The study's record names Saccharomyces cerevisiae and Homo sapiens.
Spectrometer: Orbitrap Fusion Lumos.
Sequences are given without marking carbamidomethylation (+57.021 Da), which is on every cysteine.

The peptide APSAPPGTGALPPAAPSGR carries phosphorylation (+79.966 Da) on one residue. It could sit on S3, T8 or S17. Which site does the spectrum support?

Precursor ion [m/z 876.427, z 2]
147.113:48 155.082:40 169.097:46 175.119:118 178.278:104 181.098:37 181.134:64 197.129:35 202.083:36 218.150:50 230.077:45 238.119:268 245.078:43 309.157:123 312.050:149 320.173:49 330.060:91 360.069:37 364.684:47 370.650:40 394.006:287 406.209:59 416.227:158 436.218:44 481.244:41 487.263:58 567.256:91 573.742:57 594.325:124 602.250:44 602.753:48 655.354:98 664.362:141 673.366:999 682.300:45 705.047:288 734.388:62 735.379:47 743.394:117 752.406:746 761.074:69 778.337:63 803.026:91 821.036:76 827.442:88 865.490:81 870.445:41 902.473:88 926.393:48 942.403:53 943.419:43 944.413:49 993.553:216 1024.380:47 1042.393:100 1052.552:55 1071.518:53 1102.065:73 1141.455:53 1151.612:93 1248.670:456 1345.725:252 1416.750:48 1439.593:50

Site = S3; peptide = APS(ph)APPGTGALPPAAPSGR. S3, not T8, is consistent with y15^2 at 673.366, y14 at 1248.670 and y15 at 1345.725. Checked against y15^2 at 673.366, y8 at 752.406 and y14 at 1248.670: S3 fits, no fit for S17.

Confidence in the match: 99%
Peak annotations: internal-PG = 155.082; b2 = 169.097; y1 = 175.119; b3-H3PO4 = 238.119; b4-H3PO4 = 309.157; b5-H3PO4 = 406.209; y4 = 416.227; internal-PPGTGA = 481.244; y5 = 487.263; y7 = 655.354; y15-H2O^2 = 664.362; y15^2 = 673.366; y8-NH3 = 735.379; y17-H3PO4^2 = 743.394; y8 = 752.406; p-H3PO4^2 = 827.442; y9 = 865.490; b11-H3PO4 = 902.473; y11 = 993.553; y13 = 1151.612; y14 = 1248.670; y15 = 1345.725; y16 = 1416.750